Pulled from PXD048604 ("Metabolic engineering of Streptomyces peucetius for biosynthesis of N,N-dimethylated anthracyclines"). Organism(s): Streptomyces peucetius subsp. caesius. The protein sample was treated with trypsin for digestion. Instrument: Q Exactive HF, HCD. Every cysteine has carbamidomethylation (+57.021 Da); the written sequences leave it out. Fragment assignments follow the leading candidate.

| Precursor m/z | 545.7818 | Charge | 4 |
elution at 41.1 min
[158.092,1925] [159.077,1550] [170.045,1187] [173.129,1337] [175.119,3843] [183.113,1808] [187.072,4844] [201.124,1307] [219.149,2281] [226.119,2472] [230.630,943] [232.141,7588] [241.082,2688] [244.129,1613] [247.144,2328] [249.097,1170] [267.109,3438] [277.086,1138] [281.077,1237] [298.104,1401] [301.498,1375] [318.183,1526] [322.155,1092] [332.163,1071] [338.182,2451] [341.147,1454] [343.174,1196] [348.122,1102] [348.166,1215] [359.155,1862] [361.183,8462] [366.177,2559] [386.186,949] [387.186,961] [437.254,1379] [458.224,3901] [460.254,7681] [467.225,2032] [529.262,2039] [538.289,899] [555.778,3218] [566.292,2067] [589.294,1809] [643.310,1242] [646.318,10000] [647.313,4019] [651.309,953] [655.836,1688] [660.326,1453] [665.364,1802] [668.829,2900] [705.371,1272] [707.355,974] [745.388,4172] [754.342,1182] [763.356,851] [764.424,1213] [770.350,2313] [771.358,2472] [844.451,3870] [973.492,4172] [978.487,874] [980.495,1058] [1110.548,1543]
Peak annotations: y1-NH3 158.092, int GE-CO 159.077, int VT-CO 173.129, y1 175.119, int VT-H2O 183.113, int GE 187.072, int VT 201.124, b2-H2O 226.119, y4^2 230.630, y2 232.141, b2 244.129, int HE-H2O 249.097, int HE 267.109, b6^2 322.155, int TVH 338.182, b3-H2O 341.147, y3-H2O 343.174, int VHE-H2O 348.166, b3 359.155, y3 361.183, int VHE 366.177, b7^2 386.186, int VTVH 437.254, b4 458.224, y4 460.254, int TVHE 467.225, b5 529.262, y10^2 555.778, y5 589.294, b6 643.310, y6 646.318, y12-NH3^2 647.313, y12^2 655.836, b12-NH3^2 660.326, b12^2 668.829, y13^2 705.371, y7 745.388, b7-NH3 754.342, b7 771.358, y8 844.451, y9 973.492, y10 1110.548
Peptide: DKDVANQVTVHEVVGEVEGR 99%
Elemental formula: C91H150N28O34
Calculated mass: 2179.0869 Da
Share of listed intensity explained: 79%
Bonds covered: 17 of 19
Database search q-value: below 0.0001
Organism: Streptomyces peucetius